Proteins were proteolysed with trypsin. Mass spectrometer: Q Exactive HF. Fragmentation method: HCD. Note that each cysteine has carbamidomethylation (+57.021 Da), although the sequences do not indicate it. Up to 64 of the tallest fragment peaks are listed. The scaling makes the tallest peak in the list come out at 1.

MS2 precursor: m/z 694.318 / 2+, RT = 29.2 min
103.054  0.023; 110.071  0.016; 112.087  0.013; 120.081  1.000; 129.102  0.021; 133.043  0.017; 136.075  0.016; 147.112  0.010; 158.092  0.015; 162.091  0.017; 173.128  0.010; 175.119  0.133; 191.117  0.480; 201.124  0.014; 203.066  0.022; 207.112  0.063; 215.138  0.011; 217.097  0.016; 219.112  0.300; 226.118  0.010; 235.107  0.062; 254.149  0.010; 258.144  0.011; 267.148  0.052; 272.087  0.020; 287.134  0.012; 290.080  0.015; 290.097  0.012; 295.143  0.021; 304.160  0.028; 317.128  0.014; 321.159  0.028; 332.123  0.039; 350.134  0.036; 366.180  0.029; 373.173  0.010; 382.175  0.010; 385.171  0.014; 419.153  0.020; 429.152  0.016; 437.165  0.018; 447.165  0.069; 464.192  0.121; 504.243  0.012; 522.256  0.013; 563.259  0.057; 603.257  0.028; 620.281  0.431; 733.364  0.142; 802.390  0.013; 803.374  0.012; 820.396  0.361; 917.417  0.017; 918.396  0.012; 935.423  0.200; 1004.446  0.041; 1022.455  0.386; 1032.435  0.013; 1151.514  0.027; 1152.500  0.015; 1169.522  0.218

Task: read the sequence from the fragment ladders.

The precursor is at m/z 694.318, its charge is 2+, and its neutral mass is 1386.621 Da.

We read the y series from the C-terminus, starting from water plus a proton (19.018):
y1 175.119: +156.101 = R
y2 304.160: +129.041 = E
y3 464.192: +160.032 = C(+57.02)
y4 563.259: +99.067 = V
y5 620.281: +57.022 = G
y6 733.364: +113.083 = L/I
y7 820.396: +87.032 = S
y8 935.423: +115.027 = D
y9 1022.455: +87.032 = S
y10 1169.522: +147.067 = F
Remainder from the last y ion to MH+: 218.11 = tentatively A + F, order unknown

b series, N-terminal end first, starting from the mass of a proton (1.007):
b2 219.112: +218.105 = tentatively A + F, order unknown
b3 366.180: +147.068 = F

Sequence with mass gaps: {218.105}FSDSLGVCER. I and L are not distinguished.

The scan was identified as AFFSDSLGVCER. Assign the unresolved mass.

218.105 Da is AF, whose residues add up to 218.106.
Total: 1386.624 Da calculated, 1386.621 Da from the precursor.

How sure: 99%
Fragment assignments:
imm(R-NH3): 112.087
imm(F): 120.081
imm(C(cam)): 133.043
y1-NH3: 158.092
int. SL-CO: 173.128
y1: 175.119
a2: 191.117
int. SL: 201.124
int. SD: 203.066
int. FS-CO: 207.112
int. FS-H2O: 217.097
b2: 219.112
int. FS: 235.107
int. SLG: 258.144
int. FF-CO: 267.148
int. SDS-H2O: 272.087
y2-NH3: 287.134
int. CE: 290.080
int. SDS: 290.097
int. FF: 295.143
y2: 304.160
int. GVC: 317.128
int. FSD-H2O: 332.123
int. FSD: 350.134
b3: 366.180
int. DSLG: 373.173
int. FFS: 382.175
int. FSDS: 437.165
y3-NH3: 447.165
y3: 464.192
y4: 563.259
y5-NH3: 603.257
y5: 620.281
y6: 733.364
y7-H2O: 802.390
y7-NH3: 803.374
y7: 820.396
y8-H2O: 917.417
y8-NH3: 918.396
y8: 935.423
y9-H2O: 1004.446
y9: 1022.455
y10-H2O: 1151.514
y10-NH3: 1152.500
y10: 1169.522